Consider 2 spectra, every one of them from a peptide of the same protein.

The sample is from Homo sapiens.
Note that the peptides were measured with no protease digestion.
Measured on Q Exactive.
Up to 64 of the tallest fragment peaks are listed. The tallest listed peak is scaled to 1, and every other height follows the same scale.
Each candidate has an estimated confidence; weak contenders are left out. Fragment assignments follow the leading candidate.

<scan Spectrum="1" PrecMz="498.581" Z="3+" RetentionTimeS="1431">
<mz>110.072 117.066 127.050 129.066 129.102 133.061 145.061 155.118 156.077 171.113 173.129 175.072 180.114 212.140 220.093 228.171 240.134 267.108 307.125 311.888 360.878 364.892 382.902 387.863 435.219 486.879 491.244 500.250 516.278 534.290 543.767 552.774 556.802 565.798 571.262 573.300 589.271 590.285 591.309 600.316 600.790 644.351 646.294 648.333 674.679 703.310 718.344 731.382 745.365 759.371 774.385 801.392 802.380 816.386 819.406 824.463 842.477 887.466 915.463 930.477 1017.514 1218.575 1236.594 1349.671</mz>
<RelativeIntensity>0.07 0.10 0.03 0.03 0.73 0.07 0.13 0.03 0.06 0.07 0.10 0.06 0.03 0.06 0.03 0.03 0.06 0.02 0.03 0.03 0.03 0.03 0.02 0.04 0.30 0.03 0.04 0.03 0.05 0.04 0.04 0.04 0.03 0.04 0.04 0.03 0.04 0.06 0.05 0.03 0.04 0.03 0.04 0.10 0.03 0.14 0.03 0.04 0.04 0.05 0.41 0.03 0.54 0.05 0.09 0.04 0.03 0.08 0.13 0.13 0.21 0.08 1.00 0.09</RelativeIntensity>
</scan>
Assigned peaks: 133.061 y2 | 220.093 y3 | 307.125 y4 | 435.219 y5 | 534.290 y6 | 591.309 y7 | 648.333 y8 | 590.285 y14 2+ | 1236.594 y15 | 1349.671 y16 | 145.061 b2 | 759.371 b9 | 516.278 y6-H2O | 573.300 y7-H2O | 718.344 y9-NH3 | 552.774 y13-H2O 2+ | 1218.575 y15-H2O | 127.050 b2-H2O | 240.134 b3-H2O | 117.066 a2 | 731.382 a9
Putative peptide: GSIGGRGSSSGGVKSSGG
Probability: 99%
Close rivals: none

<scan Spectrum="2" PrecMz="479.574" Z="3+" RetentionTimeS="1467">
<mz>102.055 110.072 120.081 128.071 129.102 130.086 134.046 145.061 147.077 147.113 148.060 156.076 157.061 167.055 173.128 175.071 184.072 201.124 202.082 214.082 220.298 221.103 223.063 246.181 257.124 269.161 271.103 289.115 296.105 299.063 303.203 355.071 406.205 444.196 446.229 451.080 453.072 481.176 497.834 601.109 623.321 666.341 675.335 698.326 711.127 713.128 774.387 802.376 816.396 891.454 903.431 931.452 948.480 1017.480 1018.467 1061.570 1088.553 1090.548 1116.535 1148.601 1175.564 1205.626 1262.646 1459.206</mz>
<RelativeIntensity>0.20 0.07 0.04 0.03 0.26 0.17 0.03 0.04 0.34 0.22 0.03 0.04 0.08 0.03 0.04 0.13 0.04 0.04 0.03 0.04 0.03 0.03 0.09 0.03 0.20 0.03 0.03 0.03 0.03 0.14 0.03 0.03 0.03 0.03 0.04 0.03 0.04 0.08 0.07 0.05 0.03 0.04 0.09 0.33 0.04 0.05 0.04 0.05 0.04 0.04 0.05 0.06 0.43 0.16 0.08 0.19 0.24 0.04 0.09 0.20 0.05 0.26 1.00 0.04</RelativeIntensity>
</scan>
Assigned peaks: 147.113 y1 | 246.181 y2 | 303.203 y3 | 891.454 y10 | 948.480 y11 | 1061.570 y12 | 1148.601 y13 | 1205.626 y14 | 1262.646 y15 | 675.335 y16 2+ | 175.071 b2 | 289.115 b4 | 816.396 b10 | 903.431 b11 | 129.102 y1-H2O | 130.086 y1-NH3 | 931.452 y11-NH3 | 666.341 y16-H2O 2+ | 157.061 b2-H2O | 214.082 b3-H2O | 271.103 b4-H2O | 147.077 a2 | 145.061 SG internal | 173.128 SI-CO internal | 184.072 SGG-H2O internal | 201.124 SI internal | 202.082 SGG internal
Putative peptide: SSGGSIGGRGSSSGGVK
Probability: 99%
Close rivals: none

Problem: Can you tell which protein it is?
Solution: Keratin, type II cytoskeletal 1 (KRT1, P04264).

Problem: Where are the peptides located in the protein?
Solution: SSGGSIGGRGSSSGGVK (608-624), GSIGGRGSSSGGVKSSGG (611-628).

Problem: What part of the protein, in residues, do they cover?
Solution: The coverage comes to 21 of 644 residues, or 3%.